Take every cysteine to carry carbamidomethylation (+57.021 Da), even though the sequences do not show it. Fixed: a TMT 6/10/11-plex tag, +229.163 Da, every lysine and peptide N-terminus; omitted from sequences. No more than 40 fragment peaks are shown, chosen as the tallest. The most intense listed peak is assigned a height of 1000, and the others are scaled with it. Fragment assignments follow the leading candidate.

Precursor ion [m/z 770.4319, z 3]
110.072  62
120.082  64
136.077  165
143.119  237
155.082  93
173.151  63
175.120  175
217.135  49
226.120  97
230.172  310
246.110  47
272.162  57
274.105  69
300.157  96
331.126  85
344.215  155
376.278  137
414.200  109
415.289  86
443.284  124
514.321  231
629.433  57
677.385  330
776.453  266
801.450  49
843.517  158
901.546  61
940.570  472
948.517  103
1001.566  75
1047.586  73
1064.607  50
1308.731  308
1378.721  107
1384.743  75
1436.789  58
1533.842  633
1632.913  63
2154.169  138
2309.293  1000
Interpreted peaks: [(2309.293, "p"), (1533.842, "y12"), (677.385, "b4"), (230.172, "intact tag"), (1308.731, "y9"), (776.453, "b5"), (514.321, "b3"), (175.120, "y1"), (136.077, "immonium Y"), (344.215, "b1"), (443.284, "b2"), (226.120, "int. PGA"), (155.082, "int. PG"), (415.289, "a2"), (1001.566, "b8"), (1047.586, "y7-NH3"), (120.082, "immonium F"), (1632.913, "y13"), (901.546, "y6"), (1436.789, "y11"), (629.433, "y3"), (1064.607, "y7")]
Best candidate: NVAYVPGAPFYASNPKR (prob. 99%)
Formula: C102[13C]8H167N25[15N]2O27
Bonds covered: 11 of 16
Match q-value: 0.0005
Residues the ladder does not order: G7-A8, P9-F10, A12-N14, P15-K16

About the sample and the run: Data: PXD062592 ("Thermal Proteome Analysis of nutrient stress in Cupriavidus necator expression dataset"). organism=Cupriavidus necator H16. The study examines how Cupriavidus necator H16 responds to nitrogen limitation, which induces PHA bioplastic production. Cells were grown 48 h in minimal gluconate medium with full or limited ammonium. They were compared by expression proteomics and by TMT-labelled thermal proteome profiling of intact cells across a heat gradient. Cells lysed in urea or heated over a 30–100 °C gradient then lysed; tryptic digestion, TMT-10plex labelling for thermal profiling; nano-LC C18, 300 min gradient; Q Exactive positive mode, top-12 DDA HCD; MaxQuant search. The sample: strain: H16; material: cells. The proteins were cleaved with trypsin. Spectra were acquired on Q Exactive. These are deconvoluted peaks, so an ion of higher charge, the precursor included, can appear at its 1+ m/z.